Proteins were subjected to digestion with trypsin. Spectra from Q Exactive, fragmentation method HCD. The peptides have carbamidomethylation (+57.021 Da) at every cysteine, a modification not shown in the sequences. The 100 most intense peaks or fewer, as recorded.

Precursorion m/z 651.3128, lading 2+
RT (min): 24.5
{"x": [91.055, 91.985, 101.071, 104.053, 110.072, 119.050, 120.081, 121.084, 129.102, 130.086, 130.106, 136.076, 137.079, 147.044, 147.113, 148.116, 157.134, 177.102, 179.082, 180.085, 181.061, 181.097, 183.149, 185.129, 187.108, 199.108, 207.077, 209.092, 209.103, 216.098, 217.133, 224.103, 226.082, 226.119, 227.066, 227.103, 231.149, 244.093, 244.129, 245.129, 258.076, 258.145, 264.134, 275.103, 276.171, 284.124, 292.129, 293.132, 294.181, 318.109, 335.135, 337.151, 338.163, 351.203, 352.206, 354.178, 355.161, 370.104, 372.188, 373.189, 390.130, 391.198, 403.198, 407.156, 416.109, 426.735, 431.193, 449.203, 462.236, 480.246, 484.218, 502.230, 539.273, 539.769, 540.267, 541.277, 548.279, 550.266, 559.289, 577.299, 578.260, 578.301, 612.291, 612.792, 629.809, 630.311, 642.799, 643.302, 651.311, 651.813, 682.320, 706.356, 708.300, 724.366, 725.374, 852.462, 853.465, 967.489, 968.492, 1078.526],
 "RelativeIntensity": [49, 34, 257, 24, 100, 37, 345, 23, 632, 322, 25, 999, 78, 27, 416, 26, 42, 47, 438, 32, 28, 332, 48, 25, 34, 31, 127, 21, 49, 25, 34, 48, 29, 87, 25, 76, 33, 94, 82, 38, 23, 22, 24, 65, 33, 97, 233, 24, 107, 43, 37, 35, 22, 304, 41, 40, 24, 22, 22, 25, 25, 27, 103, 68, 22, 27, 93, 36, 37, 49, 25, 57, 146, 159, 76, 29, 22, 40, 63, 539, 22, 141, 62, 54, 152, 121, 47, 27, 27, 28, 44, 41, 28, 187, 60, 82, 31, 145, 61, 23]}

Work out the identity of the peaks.
147.113 is y1 +K, 294.181 is y2 +F, 351.203 is y3 +G, 480.246 is y4 +E, 577.299 is y5 +P, 724.366 is y6 +F, 852.462 is y7 +K, 426.735 is y7 2+, 967.489 is y8 +D, 548.279 is y9 2+ +Q, 207.077 is b1 +(carb)-Y, 335.135 is b2 +Q, 578.260 is b4 +DK, 129.102 is y1-H2O, 130.086 is y1-NH3, 276.171 is y2-H2O, 462.236 is y4-H2O, 559.289 is y5-H2O, 706.356 is y6-H2O, 354.178 is y6-NH3 2+, 1078.526 is y9-NH3, 539.273 is y9-H2O 2+, 539.769 is y9-NH3 2+, 318.109 is b2-NH3, 708.300 is b5-NH3, 179.082 is a1, 550.266 is a4, 642.799 is p-NH3 2+, 651.311 is p 2+, 199.108 is int(PE-CO), 209.092 is int(PE-H2O), 216.098 is int(QD-CO), 217.133 is int(FP-CO), 227.103 is int(PE), 244.093 is int(QD), 244.129 is int(DK), 245.129 is int(FP), 284.124 is int(PEG), 372.188 is int(QDK), 391.198 is int(DKF), 431.193 is int(FPEG), 101.071 is imm Q, 120.081 is imm F, 136.076 is imm Y, 121.084 is imm F M+1, 130.106 is y1-H2O M+1, 137.079 is imm Y M+1, 148.116 is y1 M+1, 180.085 is a1 M+1, 352.206 is y3 M+1, 540.267 is y9-NH3 2+ M+1, 578.301 is y5 M+1, 643.302 is p-NH3 2+ M+1, 651.813 is p 2+ M+1, 725.374 is y6 M+1, 853.465 is y7 M+1, 968.492 is y8 M+1

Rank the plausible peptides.
(carb)-YQDKFPEGFK - probable

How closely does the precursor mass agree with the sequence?
The error is +1.7 ppm relative to the theoretical m/z of 651.3117.

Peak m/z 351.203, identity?
The ion at m/z 351.203 is y3, corresponding to the last 3 residues (GFK), charge 1+.

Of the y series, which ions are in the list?
y1, y2, y3, y4, y5, y6, y7, y8 and y9.

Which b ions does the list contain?
b1, b2 and b4.